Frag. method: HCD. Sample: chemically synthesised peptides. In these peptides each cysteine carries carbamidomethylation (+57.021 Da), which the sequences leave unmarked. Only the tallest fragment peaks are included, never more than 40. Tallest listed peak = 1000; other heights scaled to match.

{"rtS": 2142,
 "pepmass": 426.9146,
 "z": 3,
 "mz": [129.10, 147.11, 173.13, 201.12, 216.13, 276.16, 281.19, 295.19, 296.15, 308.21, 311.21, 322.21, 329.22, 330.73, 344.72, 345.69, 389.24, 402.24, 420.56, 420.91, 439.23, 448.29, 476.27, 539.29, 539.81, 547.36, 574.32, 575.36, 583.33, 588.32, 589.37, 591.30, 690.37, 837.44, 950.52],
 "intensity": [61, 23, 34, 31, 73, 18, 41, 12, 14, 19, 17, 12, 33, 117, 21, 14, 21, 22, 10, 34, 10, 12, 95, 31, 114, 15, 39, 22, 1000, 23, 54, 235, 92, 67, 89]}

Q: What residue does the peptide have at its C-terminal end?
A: It is lysine (K).

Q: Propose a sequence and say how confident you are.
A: ISKLFVDSLEK - high, 99%

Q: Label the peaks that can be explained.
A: 583.33 (y10++) | 591.30 (y5+) | 539.81 (y9++) | 476.27 (y4+) | 690.37 (y6+) | 950.52 (y8+) | 216.13 (int(SK)) | 837.44 (y7+) | 129.10 (y1-H2O+) | 589.37 (b5+) | 574.32 (y10-H2O++) | 420.91 (prec-H2O+++) | 173.13 (a2+) | 329.22 (b3+) | 201.12 (b2+) | 147.11 (y1+) | 402.24 (b7++) | 389.24 (y3+) | 344.72 (b6++) | 276.16 (y2+) | 311.21 (b3-H2O+) | 296.15 (y5++) | 345.69 (y6++) | 295.19 (b5++)